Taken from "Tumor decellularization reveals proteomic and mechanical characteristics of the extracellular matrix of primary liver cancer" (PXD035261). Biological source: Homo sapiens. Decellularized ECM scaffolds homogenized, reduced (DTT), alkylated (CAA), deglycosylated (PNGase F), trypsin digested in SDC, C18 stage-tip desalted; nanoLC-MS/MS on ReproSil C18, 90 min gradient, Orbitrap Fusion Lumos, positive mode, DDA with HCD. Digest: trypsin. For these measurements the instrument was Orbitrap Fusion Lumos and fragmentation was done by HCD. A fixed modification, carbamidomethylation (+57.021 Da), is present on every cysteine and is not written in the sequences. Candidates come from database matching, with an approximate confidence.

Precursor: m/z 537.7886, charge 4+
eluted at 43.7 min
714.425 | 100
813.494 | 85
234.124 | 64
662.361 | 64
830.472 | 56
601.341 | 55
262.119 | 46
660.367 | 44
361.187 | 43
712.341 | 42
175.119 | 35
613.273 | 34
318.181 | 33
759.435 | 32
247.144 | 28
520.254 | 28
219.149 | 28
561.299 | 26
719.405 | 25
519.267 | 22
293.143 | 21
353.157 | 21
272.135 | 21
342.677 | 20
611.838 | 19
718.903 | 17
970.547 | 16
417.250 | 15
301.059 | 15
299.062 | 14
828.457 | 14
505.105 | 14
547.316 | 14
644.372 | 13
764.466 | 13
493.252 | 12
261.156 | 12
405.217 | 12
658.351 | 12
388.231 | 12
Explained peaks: 662.361 -> y11 2+; 712.341 -> b6; 613.273 -> b5; 759.435 -> y13-H2O 2+; 719.405 -> y12 2+ M+1; 353.157 -> b3; 611.838 -> y10 2+; 718.903 -> y12 2+; 547.316 -> y9 2+; 764.466 -> y6; 261.156 -> y2
Interpretation: SQHPYVLTEDTLKVYLNK
Match confidence: very likely
Calculated monoisotopic mass: 2147.1263 Da
Matched intensity: 24%
Bond coverage: 8 of 17
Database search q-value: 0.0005
Neutral mass: 2147.125 Da
Order taken from the database: S1-H3, P4-Y5, D10-L12, K13-L16, N17-K18